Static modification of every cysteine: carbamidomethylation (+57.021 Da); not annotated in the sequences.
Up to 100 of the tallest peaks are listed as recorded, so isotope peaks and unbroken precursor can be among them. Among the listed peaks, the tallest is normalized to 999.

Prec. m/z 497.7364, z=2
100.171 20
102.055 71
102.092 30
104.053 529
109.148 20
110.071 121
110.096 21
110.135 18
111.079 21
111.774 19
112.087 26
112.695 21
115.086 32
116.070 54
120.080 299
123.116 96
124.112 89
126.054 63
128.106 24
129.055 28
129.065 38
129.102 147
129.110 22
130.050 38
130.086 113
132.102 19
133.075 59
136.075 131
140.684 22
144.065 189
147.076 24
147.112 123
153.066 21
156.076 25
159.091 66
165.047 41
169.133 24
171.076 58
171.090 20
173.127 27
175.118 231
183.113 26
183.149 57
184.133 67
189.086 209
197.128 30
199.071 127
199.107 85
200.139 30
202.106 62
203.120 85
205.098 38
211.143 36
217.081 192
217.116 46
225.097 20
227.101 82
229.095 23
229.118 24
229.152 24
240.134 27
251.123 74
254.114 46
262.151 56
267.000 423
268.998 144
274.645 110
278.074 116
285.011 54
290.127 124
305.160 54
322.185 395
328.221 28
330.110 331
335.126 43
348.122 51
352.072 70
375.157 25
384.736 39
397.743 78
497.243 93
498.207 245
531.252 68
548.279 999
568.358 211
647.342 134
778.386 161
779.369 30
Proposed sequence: DTMVPEFR
Match confidence: 0.95
Formula: C43H67N11O14S | Share of listed intensity explained: 49% | Cleavages seen: 5 of 7 | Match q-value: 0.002 | Source protein: Amidophosphoribosyltransferase (DASC09_045760, A0AAV5QRS5) | Neutral mass: 993.458 Da | Order taken from the database: D1-T2, P5-E6
Peak identities: 175.118 is y1; 322.185 is y2; 548.279 is y4; 274.645 is y4²⁺; 647.342 is y5; 778.386 is y6; 217.081 is b2; 348.122 is b3; 305.160 is y2-NH3; 531.252 is y4-NH3; 199.071 is b2-H2O; 330.110 is b3-H2O; 189.086 is a2; 169.133 is int. VP-CO; 197.128 is int. VP; 199.107 is int. PE-CO; 227.101 is int. PE; 102.055 is imm E; 104.053 is imm M; 112.087 is imm R-NH3; 120.080 is imm F

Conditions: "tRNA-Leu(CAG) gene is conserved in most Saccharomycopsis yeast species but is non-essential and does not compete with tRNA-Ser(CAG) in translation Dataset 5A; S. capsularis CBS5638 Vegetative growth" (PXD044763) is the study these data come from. Derived from Saccharomycopsis capsularis. Recorded for this sample: strain: CBS5638; material: cells; time: 3 days (vegetative growth); medium: YPD agar. Cleavage enzyme: trypsin. Measured on Q Exactive. Fragment peaks have been charge-reduced to 1+ wherever their charge could be determined.